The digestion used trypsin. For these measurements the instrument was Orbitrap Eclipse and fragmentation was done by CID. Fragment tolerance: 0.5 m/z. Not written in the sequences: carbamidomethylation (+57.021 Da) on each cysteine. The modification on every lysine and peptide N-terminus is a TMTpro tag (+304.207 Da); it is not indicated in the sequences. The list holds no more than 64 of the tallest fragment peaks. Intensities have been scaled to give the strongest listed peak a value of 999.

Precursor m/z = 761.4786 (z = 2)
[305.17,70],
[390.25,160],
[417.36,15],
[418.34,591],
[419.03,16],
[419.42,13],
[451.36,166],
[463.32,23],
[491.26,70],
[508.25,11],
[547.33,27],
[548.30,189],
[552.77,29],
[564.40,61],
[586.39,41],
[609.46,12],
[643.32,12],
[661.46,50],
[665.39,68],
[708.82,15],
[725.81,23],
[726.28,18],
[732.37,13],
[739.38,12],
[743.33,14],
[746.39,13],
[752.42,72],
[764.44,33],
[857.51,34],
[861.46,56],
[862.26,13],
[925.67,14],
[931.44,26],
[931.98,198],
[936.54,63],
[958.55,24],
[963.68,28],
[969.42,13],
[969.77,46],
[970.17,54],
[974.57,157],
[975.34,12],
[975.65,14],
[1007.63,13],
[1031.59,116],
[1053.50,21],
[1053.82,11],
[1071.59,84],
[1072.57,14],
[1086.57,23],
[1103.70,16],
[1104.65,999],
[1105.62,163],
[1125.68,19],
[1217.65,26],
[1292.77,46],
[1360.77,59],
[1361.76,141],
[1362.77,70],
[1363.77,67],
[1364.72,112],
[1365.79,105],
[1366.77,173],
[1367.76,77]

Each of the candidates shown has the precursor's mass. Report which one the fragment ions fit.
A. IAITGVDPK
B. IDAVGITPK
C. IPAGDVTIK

Candidate C.

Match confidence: secure
Assigned peaks: 390.25 (a1), 418.34 (b1), 451.36 (y1), 547.33 (y2-NH3), 552.77 (y8++), 564.40 (y2), 586.39 (b3), 665.39 (y3), 752.42 (prec-H2O++), 764.44 (y4), 857.51 (b6), 861.46 (y5-H2O), 862.26 (y5-H2O iso1), 936.54 (y6), 958.55 (b7), 1053.50 (b8-H2O), 1071.59 (b8), 1072.57 (b8 iso1), 1086.57 (y8-H2O), 1104.65 (y8), 1105.62 (y8 iso1)